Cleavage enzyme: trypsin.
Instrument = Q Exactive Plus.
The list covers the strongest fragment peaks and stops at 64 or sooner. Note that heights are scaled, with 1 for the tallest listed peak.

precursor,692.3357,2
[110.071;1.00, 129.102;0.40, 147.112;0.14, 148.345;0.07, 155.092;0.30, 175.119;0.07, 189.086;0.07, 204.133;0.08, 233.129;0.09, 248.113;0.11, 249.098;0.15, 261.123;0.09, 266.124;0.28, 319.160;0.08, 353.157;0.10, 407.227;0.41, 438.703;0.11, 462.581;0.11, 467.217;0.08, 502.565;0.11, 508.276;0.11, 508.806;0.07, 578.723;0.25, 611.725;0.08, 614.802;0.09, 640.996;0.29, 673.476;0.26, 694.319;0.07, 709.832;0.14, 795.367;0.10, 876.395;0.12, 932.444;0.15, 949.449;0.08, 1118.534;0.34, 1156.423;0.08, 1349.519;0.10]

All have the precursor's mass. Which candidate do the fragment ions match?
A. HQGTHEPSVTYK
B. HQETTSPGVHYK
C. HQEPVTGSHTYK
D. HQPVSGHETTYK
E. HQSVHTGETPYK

Best fit: E

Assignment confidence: 99%
Assignments: 110.071 immonium H; 407.227 y3; 129.102 y1-18; 1118.534 y10; 266.124 b2; 932.444 y8; 249.098 b2-17; 147.112 y1; 876.395 b8; 438.703 b8(2+); 248.113 b2-18; 508.276 y4; 353.157 b3; 233.129 internal-PY-28; 261.123 internal-PY; 614.802 y11-18(2+)